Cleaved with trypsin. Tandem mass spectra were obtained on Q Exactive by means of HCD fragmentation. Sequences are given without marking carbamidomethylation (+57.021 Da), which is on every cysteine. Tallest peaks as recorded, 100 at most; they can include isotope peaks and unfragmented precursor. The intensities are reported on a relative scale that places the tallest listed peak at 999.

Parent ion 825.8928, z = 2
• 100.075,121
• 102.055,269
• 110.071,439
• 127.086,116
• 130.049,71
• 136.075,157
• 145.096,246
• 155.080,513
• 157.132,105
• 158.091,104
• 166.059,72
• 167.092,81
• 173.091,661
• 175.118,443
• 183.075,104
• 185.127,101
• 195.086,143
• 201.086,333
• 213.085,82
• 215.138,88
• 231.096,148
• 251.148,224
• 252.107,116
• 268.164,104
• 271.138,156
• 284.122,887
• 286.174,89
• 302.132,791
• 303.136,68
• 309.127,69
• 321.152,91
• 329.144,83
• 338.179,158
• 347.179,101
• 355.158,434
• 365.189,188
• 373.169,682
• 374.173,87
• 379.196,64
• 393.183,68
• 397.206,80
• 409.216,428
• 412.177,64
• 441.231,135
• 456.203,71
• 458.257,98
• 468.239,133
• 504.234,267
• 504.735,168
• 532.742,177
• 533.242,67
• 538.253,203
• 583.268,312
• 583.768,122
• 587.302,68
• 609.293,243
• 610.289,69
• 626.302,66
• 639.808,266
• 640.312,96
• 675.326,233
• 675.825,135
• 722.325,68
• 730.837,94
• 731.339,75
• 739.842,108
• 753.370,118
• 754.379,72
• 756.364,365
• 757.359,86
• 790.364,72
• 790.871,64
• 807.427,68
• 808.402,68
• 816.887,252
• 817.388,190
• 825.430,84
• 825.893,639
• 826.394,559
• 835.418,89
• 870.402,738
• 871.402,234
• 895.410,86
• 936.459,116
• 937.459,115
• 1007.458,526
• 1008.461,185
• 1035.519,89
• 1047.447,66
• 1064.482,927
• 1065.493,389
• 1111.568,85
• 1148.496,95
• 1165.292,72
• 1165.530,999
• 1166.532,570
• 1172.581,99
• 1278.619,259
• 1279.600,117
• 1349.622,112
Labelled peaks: 175.118 (y1 +R); 338.179 (y2 +Y); 409.216 (y3 +A); 538.253 (y4 +E); 609.293 (y5 +A); 756.364 (y6 +F); 870.402 (y7 +N); 1007.458 (y8 +H); 504.234 (y8++); 1064.482 (y9 +G); 532.742 (y9++); 1165.530 (y10 +T); 583.268 (y10++); 1278.619 (y11 +L); 639.808 (y11++); 675.326 (y12++ +A); 739.842 (y13++ +E); 790.364 (y14++ +T); 173.091 (b2 +AT); 302.132 (b3 +E); 373.169 (b4 +A); 587.302 (b6 +LT); 895.410 (b9 +GHN); 158.091 (y1-NH3); 321.152 (y2-NH3); 1047.447 (y9-NH3); 1148.496 (y10-NH3); 730.837 (y13-H2O++); 155.080 (b2-H2O); 284.122 (b3-H2O); 355.158 (b4-H2O); 468.239 (b5-H2O); 626.302 (b7-H2O); 145.096 (a2); 816.887 (prec-H2O++); 825.893 (prec++); 157.132 (internal AL-CO); 167.092 (internal GH-CO); 183.075 (internal EA-H2O); 185.127 (internal AL); 195.086 (internal GH); 201.086 (internal EA); 213.085 (internal TE-H2O); 215.138 (internal LT); 231.096 (internal TE); 252.107 (internal HN); 268.164 (internal ALT-H2O); 286.174 (internal ALT); 309.127 (internal GHN); 102.055 (immonium E); 110.071 (immonium H); 136.075 (immonium Y); 303.136 (b3 iso1); 374.173 (b4 iso1); 504.735 (y8++ iso1); 533.242 (y9++ iso1); 583.768 (y10++ iso1); 640.312 (y11++ iso1); 675.825 (y12++ iso1); 731.339 (y13-H2O++ iso1); 790.871 (y14++ iso1); 817.388 (prec-H2O++ iso1); 826.394 (prec++ iso1); 871.402 (y7 iso1); 1008.461 (y8 iso1); 1065.493 (y9 iso1); 1166.532 (y10 iso1)
Peptide candidates:
1) ATEALTGHNFAEAYR (prob. 0.99)
Modified residues: none
Theoretical neutral mass: 1649.7798 Da
Precursor error: -5.3 ppm
Measured neutral mass: 1649.771 Da
Stretches of unproven order: none